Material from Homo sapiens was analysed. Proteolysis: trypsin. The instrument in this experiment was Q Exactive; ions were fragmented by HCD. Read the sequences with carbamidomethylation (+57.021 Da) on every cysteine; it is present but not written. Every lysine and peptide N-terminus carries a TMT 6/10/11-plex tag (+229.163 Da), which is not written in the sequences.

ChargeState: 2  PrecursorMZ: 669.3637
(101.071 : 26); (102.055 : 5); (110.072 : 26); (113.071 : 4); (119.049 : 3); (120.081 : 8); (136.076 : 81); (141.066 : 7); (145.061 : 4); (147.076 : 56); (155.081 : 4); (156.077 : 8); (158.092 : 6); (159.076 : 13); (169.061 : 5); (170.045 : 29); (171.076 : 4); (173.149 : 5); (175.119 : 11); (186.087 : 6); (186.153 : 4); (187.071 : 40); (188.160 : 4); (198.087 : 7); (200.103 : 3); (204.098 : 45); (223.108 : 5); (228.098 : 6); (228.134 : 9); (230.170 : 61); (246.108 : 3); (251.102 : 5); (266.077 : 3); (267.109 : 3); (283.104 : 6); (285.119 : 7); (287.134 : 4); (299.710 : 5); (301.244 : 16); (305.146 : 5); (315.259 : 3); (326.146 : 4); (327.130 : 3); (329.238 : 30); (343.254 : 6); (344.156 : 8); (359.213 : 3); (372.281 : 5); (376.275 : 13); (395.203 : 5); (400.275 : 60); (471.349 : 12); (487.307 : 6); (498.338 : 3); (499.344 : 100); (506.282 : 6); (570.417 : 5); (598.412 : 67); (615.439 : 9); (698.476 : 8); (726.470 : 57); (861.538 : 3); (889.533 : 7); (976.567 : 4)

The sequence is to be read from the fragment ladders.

The precursor's neutral mass is 1336.713 Da, given m/z 669.3637 and charge 2+.

y series, reading in from the C-terminus, initial value water plus a proton (19.018):
y1 147.076: +128.058 = Q
y2 204.098: +57.022 = G
y3 305.146: +101.048 = T
Subtracting the last y ion from MH+: 1032.57 = residues not identified by this step

b series, reading in from the N-terminus, initial value a proton (1.007):
b1 329.238: +328.231 = V with the terminal +229.16
b2 400.275: +71.037 = A
b3 499.344: +99.069 = V
b4 598.412: +99.068 = V
b5 726.470: +128.058 = Q
b6 889.533: +163.063 = Y
b7 976.567: +87.034 = S

From b 976.567, y 305.146 and the neutral mass: 57.01 = G

matched_peptide = VAVVQYSGTGQ; calculated_mass = 1336.719 Da.

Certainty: near certain, 99%
Interpreted peaks: 147.076 -> y_1+, 204.098 -> y_2+, 305.146 -> y_3+, 329.238 -> b_1+, 400.275 -> b_2+, 499.344 -> b_3+, 598.412 -> b_4+, 726.470 -> b_5+, 889.533 -> b_6+, 976.567 -> b_7+, 186.087 -> y_2-H2O+, 187.071 -> y_2-NH3+, 287.134 -> y_3-H2O+, 344.156 -> y_4-H2O+, 301.244 -> a_1+, 372.281 -> a_2+, 471.349 -> a_3+, 570.417 -> a_4+, 698.476 -> a_5+, 861.538 -> a_6+, 141.066 -> internal GT-H2O, 145.061 -> internal SG, 159.076 -> internal GT, 223.108 -> internal YS-CO, 228.098 -> internal SGT-H2O, 228.134 -> internal VQ, 246.108 -> internal SGT, 251.102 -> internal YS, 101.071 -> Q immonium, 136.076 -> Y immonium, 230.170 -> intact tag